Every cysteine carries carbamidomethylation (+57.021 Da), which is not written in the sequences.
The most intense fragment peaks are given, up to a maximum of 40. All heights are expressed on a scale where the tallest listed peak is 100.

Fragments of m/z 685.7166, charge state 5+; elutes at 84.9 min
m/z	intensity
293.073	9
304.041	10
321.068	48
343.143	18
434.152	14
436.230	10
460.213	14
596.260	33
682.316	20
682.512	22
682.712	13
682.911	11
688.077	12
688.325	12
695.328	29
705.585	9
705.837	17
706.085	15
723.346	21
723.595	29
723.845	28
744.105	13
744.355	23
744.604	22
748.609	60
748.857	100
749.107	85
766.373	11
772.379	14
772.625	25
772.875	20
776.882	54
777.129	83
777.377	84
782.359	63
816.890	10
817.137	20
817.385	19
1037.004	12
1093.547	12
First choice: CCITAAPYRGISCYRGLTGGFGSHSVCGGFR
P(correct): 60%
Alternative assignments: anything else (confidence 40%)
Assigned peaks:
ion	m/z
y(4)	436.230
y(5)	596.260
y(6)	695.328
y(7)	782.359
y(8)++	460.213
b(2)	321.068
b(3)	434.152
a(2)	293.073
prec-NH3^5	682.316
prec-NH3^5 13C	682.512
prec-NH3^5 13C2	682.712
prec-NH3^5 13C3	682.911

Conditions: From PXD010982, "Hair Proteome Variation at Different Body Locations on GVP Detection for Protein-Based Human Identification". Organism: Homo sapiens. The sample: material: hair. For digestion, trypsin was used. Instrument: Q Exactive (fragmentation by HCD).